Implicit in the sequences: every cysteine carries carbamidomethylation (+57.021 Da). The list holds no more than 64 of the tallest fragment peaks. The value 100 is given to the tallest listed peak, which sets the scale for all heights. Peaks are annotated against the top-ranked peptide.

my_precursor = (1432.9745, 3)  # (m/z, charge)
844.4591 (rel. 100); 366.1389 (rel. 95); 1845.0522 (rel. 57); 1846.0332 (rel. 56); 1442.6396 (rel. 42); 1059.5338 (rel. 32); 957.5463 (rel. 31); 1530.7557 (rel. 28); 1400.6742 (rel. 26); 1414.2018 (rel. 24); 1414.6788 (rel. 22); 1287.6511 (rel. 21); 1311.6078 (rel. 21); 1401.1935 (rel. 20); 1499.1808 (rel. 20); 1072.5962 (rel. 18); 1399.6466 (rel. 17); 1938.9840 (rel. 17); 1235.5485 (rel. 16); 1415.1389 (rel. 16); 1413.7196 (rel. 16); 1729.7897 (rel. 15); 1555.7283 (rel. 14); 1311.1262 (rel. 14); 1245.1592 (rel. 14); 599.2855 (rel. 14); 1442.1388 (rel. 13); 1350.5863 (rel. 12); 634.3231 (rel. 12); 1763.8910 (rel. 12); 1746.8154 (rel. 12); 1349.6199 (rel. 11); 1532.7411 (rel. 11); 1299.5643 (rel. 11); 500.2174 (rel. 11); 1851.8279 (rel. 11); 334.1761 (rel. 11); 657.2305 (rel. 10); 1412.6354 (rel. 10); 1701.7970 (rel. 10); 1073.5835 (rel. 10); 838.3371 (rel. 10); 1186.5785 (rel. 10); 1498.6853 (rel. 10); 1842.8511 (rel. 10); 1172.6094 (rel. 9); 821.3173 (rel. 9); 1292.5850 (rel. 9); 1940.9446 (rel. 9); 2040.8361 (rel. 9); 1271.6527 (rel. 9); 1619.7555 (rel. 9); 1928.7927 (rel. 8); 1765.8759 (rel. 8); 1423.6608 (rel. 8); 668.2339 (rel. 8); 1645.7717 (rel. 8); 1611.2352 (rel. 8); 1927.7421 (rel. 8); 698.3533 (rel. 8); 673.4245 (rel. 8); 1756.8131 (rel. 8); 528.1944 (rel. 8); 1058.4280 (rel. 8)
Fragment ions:
* 634.3231 = y_5
* 844.4591 = y_7
* 957.5463 = y_8
* 1287.6511 = y_11
* 1530.7557 = y_13
* 1645.7717 = y_14
* 1746.8154 = y_15
* 1235.5485 = y_20++
* 1349.6199 = y_22++
* 1442.6396 = y_24++
* 1499.1808 = y_25++
* 1555.7283 = y_26++
* 1619.7555 = y_27++
* 1729.7897 = y_29++
* 334.1761 = b_3
* 838.3371 = b_7
* 1058.4280 = b_9
* 1299.5643 = b_11
* 1412.6354 = b_12
* 1611.2352 = y_27-NH3++
* 1842.8511 = y_31-NH3++
* 821.3173 = b_7-NH3
* 500.2174 = int(PICE)
* 599.2855 = int(PICEV)
* 698.3533 = int(PICEVV)
Peptide call: AVYTCNEGYQLLGEIN[Deamidated]YRECDTDGWTNDIPICEVVK isolated at M+1, 0.90
Modified residues: deamidation on N16
Elemental formula: C185H279N47O65S3
Theoretical neutral mass: 4294.9133 Da
Share of listed intensity explained: 40%
From protein: Complement factor H (CFH, P08603)
Position in protein: 110-145
Residues the ladder does not order: A1-Y3, T4-E7, G8-Y9, G13-E14, I15-N16, Y17-D21, G24-W25, T26-D28, P30-I31, C32-K36

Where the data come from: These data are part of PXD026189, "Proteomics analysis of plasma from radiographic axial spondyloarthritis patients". Source species: Homo sapiens. Recorded for this sample: material: depleted plasma; treatment: adalimumab; clinical group: axial spondyloarthritis, non-responder. Peptides were produced with trypsin as the protease. The mass spectrometer used for acquisition was Q Exactive HF.